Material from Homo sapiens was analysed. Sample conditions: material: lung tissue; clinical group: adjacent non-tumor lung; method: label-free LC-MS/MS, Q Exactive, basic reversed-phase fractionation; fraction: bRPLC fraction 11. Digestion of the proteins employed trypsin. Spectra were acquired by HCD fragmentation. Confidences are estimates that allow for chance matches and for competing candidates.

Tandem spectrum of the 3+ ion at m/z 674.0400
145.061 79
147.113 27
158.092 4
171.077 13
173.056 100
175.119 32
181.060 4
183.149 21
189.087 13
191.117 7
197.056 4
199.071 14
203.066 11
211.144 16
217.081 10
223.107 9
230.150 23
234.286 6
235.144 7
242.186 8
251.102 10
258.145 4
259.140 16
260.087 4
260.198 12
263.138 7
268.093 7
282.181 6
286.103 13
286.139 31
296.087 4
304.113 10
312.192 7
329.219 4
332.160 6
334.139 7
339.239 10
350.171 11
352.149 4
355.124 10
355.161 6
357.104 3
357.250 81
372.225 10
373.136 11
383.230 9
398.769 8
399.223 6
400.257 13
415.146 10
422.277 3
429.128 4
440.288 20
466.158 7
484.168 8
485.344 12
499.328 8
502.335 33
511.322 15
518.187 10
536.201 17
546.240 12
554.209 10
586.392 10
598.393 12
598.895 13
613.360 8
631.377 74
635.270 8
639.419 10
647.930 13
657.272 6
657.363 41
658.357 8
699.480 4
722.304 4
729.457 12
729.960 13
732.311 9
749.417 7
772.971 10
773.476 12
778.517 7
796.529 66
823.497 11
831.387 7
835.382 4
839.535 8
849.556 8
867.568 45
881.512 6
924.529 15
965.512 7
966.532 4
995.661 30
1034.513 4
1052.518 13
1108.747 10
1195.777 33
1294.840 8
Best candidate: (+43.01)-ESDTSYVSLKAPLTKPLK
Est. probability: 99%
Matched intensity: 65%
Backbone bonds with an ion: 17 of 17
From protein: C-reactive protein (CRP, P02741)
Position in protein: 32-49
Protein's organism: Homo sapiens
Residues the ladder does not order: none
Explained peaks:
* 173.056 = b1
* 357.250 = y3
* 145.061 = a1
* 796.529 = y7
* 867.568 = y8
* 1195.777 = y11
* 995.661 = y9
* 147.113 = y1
* 230.150 = int. TK
* 183.149 = int. PL-CO
* 440.288 = int. PLTK
* 211.144 = int. PL
* 924.529 = y17^2
* 199.071 = int. DT-H2O
* 598.895 = y11^2 isotope
* 400.257 = int. SLKA
* 171.077 = int. TS-H2O
* 729.960 = y13^2 isotope
* 189.087 = int. TS
* 647.930 = y12^2
* 286.103 = int. SDT-H2O
* 485.344 = y4
* 729.457 = y13^2
* 598.393 = y11^2
* 773.476 = y14^2 isotope
* 260.198 = y2
* 350.171 = int. SYV
* 823.497 = y15^2
* 203.066 = int. SD
* 639.419 = y12-NH3^2
* 251.102 = int. SY
* 304.113 = int. SDT
* 586.392 = y5
* 772.971 = y14^2
* 1108.747 = y10
* 339.239 = y3-H2O
* 217.081 = int. DT
* 383.230 = int. APLT
* 223.107 = int. SY-CO
* 1294.840 = y12
* 242.186 = y2-H2O
* 849.556 = y8-H2O
* 398.769 = y7^2
* 334.139 = int. TSY-H2O
* 312.192 = int. PLT
* 778.517 = y7-H2O
* 263.138 = int. YV
* 235.144 = int. YV-CO
* 282.181 = int. APL
* 332.160 = int. SYV-H2O
* 352.149 = int. TSY
* 260.087 = b2
* 329.219 = int. SLK
* 699.480 = y6
* 357.104 = b3-H2O